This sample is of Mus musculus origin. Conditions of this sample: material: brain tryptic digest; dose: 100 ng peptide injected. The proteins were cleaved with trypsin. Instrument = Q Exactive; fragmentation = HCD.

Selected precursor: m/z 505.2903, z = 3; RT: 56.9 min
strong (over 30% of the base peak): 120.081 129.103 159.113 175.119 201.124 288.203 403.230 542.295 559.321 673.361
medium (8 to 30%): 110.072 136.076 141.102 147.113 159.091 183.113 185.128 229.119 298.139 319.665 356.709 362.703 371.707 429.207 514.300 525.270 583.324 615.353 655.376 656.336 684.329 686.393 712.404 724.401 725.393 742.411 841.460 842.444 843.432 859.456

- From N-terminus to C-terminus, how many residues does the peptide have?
  Residue count: 14.

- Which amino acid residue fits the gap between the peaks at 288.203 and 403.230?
  The gap comes to 115.027. The residue that fits is aspartate (D), residue mass 115.027.

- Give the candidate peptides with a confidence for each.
  KGDQILSVNGVDLR (confidence 90%)

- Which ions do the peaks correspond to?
  - y(1), 175.119
- int LS-H2O, 183.113
- int LS, 201.124
- int DL, 229.119
- y(2), 288.203
- b(7)-H2O++, 362.703
- b(7)++, 371.707
- y(3), 403.230
- b(4), 429.207
- a(5), 514.300
- b(5)-NH3, 525.270
- b(5), 542.295
- y(5), 559.321
- b(6), 655.376
- y(6)-NH3, 656.336
- y(6), 673.361
- b(7)-H2O, 724.401
- b(7)-NH3, 725.393
- b(7), 742.411
- y(8)-H2O, 841.460
- y(8)-NH3, 842.444
- y(8), 859.456

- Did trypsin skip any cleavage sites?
  Yes; the enzyme missed 1, after K1.

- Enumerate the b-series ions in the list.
  b4, b5, b6 and b7.